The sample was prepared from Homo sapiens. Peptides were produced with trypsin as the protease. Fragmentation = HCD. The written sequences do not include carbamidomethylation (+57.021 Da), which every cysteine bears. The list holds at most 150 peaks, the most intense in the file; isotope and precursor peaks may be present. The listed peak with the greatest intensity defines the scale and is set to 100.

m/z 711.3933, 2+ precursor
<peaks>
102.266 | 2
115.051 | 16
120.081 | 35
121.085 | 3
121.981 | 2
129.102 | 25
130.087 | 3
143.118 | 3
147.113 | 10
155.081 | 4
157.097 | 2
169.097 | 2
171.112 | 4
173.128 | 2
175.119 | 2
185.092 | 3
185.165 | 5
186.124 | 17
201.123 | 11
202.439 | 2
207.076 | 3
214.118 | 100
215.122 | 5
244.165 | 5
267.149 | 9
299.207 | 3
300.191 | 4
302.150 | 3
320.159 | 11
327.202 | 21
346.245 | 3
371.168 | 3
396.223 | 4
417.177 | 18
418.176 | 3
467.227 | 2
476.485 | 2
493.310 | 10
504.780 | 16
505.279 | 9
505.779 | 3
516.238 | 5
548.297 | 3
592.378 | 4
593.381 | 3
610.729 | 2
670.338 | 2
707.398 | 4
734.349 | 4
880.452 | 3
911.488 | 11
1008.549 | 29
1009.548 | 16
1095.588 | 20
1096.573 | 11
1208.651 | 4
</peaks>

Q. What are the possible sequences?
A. [Carbamyl]-AVISPGFDVFAKK
How sure: 0.99

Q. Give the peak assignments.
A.
115.051 → b1
120.081 → imm(F)
121.085 → imm(F) isotope
129.102 → y1-H2O
130.087 → y1-NH3
147.113 → y1
155.081 → int PG
157.097 → int SP-CO
173.128 → int IS-CO
185.092 → int SP
186.124 → a2
201.123 → int IS
214.118 → b2
215.122 → b2 isotope
299.207 → a3
300.191 → int VIS
302.150 → int PGF
327.202 → b3
346.245 → y3
396.223 → b4-H2O
417.177 → int PGFD
418.176 → int PGFD isotope
493.310 → y4
504.780 → y9++
505.279 → y9++ isotope
505.779 → y9++ 2nd isotope
548.297 → y10++
592.378 → y5
593.381 → y5 isotope
707.398 → y6
911.488 → y8
1008.549 → y9
1009.548 → y9 isotope
1095.588 → y10
1208.651 → y11

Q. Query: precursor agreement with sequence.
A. Computed m/z 711.3930, giving +0.4 ppm error.

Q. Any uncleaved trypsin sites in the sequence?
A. missed=1; after K12.